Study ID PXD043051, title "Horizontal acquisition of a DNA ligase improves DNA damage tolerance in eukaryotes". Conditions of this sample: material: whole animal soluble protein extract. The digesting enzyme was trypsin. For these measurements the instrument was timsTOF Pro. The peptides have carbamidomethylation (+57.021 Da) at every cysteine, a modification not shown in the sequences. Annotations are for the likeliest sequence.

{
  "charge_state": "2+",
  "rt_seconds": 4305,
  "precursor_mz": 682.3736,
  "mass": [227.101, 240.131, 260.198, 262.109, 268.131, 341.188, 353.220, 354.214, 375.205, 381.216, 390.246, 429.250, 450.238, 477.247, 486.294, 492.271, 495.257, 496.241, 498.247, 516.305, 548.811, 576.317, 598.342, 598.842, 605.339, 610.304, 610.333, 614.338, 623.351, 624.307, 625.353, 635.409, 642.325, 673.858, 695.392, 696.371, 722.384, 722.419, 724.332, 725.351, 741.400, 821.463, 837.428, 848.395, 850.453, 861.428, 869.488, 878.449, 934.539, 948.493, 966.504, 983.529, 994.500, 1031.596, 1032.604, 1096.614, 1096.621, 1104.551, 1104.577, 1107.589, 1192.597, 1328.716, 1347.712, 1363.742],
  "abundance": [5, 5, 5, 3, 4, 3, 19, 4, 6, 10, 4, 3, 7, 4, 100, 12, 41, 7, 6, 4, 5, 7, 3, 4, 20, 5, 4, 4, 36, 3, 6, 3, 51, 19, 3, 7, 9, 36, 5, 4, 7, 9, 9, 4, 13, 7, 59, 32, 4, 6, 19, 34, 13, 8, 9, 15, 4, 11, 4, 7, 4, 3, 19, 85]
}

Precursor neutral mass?
1362.733 Da; that is (m/z − 1.00728) times 2.

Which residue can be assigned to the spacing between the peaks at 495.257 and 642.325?
With a residue mass of 147.068, phenylalanine (F) matches the gap of 147.068.

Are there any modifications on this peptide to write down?
Yes, this peptide carries cyclisation to pyroglutamate on the N-terminus.

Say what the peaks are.
* 260.198 = y2
* 486.294 = y4
* 623.351 = y5
* 722.419 = y6
* 869.488 = y7
* 983.529 = y8
* 492.271 = y8++
* 1096.614 = y9
* 548.811 = y9++
* 598.342 = y10++
* 268.131 = b3
* 381.216 = b4
* 495.257 = b5
* 642.325 = b6
* 741.400 = b7
* 878.449 = b8
* 1104.551 = b10
* 605.339 = y5-H2O
* 966.504 = y8-NH3
* 477.247 = b5-H2O
* 624.307 = b6-H2O
* 861.428 = b8-NH3
* 240.131 = a3
* 353.220 = a4
* 850.453 = a8
* 673.858 = precursor-NH3++
* 1363.742 = precursor
* 227.101 = internal PE
* 375.205 = internal LNF
* 498.247 = internal NFVH
* 598.842 = y10++ isotope

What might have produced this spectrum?
(-17.03)-QGVLNFVHPELK
Reliability: confident, 99%
Close rivals: none in contention

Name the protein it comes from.
Eukaryotic translation initiation factor 3 subunit A (XAT740_LOCUS14223, A0A814I801, Adineta ricciae), residues 375 to 386 (shared; other genes: 6).